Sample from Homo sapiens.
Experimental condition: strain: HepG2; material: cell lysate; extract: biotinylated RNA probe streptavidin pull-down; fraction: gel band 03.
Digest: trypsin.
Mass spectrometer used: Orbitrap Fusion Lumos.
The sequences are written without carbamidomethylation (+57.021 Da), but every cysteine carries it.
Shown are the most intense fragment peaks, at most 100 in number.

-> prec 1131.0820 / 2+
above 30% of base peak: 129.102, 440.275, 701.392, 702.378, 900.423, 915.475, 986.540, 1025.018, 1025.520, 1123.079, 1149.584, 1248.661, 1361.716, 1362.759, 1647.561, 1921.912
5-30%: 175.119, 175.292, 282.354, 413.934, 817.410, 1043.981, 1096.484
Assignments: 175.12 (y1) | 440.28 (y3) | 701.39 (y5) | 915.48 (y7) | 1149.58 (y9) | 1248.66 (y10) | 1361.72 (y11) | 1025.02 (y17++) | 900.42 (b8) | 1025.52 (y17++ iso1)
Proposed sequence: IVKDGEEEIVYAVDFNHKR (fairly confident, 90%)
Formula: C101H157N27O32
Monoisotopic mass: 2260.1488 Da
Precursor mass error: +0.3 ppm
Intensity explained: 52%
Bond coverage: 8 of 18
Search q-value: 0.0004
From protein: Cleavage and polyadenylation specificity factor subunit 2 (CPSF2, Q9P2I0)
Observed mass: 2260.149 Da
Order not fixed by the main ion series: I1-V2, K3-E8, Y11-A12, V13-D14, F15-N16, H17-K18